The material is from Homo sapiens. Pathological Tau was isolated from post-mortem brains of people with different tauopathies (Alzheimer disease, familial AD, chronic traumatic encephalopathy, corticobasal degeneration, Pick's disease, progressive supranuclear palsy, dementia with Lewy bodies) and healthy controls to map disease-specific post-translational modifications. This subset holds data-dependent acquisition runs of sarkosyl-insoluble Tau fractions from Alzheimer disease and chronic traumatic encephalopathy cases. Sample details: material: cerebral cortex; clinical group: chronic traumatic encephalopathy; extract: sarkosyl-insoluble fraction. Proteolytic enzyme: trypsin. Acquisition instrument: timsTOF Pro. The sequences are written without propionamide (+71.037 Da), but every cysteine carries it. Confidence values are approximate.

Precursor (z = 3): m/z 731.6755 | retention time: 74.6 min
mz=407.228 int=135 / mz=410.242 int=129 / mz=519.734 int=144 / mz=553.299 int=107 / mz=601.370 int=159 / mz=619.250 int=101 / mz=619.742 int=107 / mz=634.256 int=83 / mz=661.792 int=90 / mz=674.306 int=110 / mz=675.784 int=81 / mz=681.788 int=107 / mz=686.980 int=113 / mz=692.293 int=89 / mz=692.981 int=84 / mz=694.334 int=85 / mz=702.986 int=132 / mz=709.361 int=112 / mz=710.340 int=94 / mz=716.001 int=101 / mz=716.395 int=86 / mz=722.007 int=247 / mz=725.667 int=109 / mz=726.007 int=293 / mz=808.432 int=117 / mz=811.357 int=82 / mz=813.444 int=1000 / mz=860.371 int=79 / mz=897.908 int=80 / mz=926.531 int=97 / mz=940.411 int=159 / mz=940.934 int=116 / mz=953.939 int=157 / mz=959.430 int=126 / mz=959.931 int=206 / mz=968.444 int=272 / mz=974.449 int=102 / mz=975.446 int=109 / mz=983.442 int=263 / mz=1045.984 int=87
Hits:
1) NLSLSGHVGFDSLPDQLVNK with an iron(III) ion in place of three protons (+52.911 Da) (unlocalised) - possible, 40%
Precursor neutral mass: 2192.005 Da
Ion assignments:
813.444  y7
726.007  parent-NH3^3+
983.442  y18^2+
601.370  y5
407.228  y7^2+
410.242  b4-H2O
808.432  b8
709.361  b7
725.667  parent-H2O^3+
553.299  internal PDQLV
681.788  b13-H2O^2+
974.449  y18-H2O^2+
926.531  y8
716.395  y6
634.256  b12^2+
811.357  y14^2+